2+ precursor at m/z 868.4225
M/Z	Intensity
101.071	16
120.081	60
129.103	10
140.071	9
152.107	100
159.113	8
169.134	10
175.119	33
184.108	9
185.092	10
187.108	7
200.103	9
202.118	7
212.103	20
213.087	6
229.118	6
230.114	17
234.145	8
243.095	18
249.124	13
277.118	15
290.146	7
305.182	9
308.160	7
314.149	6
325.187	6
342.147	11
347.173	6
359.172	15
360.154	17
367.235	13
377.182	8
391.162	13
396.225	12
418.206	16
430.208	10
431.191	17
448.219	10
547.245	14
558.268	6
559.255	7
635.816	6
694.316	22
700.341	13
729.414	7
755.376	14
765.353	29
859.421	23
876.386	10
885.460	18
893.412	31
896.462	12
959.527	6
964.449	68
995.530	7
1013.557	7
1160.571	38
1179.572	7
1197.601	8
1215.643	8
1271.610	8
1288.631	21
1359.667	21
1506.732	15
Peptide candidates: {"QTFAQK[Crotonyl]AQAFEQDR": "99%"}
Mods: crotonylation on K6
Monoisotopic mass: 1734.8325 Da
Mass error: -1.2 ppm
Intensity explained: 65%
Bonds covered: 12 of 13
From protein: Chaperone protein Skp (skp, P0AEU9)
Position in protein: 92-105
Observed mass: 1734.830 Da
Assigned peaks: a1 101.071, F immonium 120.081, y1 175.119, internal AQ 200.103, a2 202.118, b2-H2O 212.103, b2-NH3 213.087, b2 230.114, internal TF 249.124, internal FE 277.118, y2 290.146, internal QK[Crotonyl] 325.187, internal FAQ 347.173, b3-H2O 359.172, b3-NH3 360.154, b3 377.182, internal AQK[Crotonyl] 396.225, y3 418.206, b4-H2O 430.208, b4-NH3 431.191, b4 448.219, y4 547.245, b5-H2O 558.268, b5-NH3 559.255, y10-H2O^2+ 635.816, y5 694.316, b6-NH3 755.376, y6 765.353, parent-H2O^2+ 859.421, y7-NH3 876.386, y7 893.412, y8 964.449, y9 1160.571, y10-NH3 1271.610, y10 1288.631, y11 1359.667, y12 1506.732

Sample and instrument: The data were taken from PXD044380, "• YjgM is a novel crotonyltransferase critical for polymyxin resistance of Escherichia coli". The biological source of the sample is Escherichia coli. Conditions of this sample: material: whole-cell protein; genotype: wild type; extract: crotonyl-lysine peptide enrichment. Digestion: trypsin. Instrument: Q Exactive (fragmentation by HCD).